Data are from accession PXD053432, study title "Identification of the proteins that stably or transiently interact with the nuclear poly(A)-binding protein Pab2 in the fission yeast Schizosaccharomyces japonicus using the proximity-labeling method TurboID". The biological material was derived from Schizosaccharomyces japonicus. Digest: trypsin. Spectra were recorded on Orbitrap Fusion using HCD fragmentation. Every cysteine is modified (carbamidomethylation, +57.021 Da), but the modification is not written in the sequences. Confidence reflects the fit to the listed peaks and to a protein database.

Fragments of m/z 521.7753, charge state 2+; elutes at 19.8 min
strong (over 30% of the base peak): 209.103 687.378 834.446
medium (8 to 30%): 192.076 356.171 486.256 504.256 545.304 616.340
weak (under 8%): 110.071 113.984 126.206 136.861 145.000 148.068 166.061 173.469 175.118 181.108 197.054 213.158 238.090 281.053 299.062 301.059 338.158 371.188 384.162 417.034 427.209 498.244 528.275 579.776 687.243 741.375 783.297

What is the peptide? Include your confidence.
#1 AHFAAPSSVR | firm

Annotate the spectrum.
834.446  y8
687.378  y7
209.103  b2
356.171  b3
545.304  y5
616.340  y6
486.256  y9^2
181.108  a2
498.244  b5
427.209  b4
528.275  y5-NH3
175.118  y1
338.158  b3-H2O
110.071  immonium H

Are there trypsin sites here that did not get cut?
No, none.

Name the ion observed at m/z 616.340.
m/z 616.340: y6, the last 6 residues (APSSVR), charge 1+.

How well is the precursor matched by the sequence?
With a calculated m/z of 521.7751, the error comes to +0.5 ppm.

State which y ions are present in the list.
y1, y5, y6, y7, y8 and y9.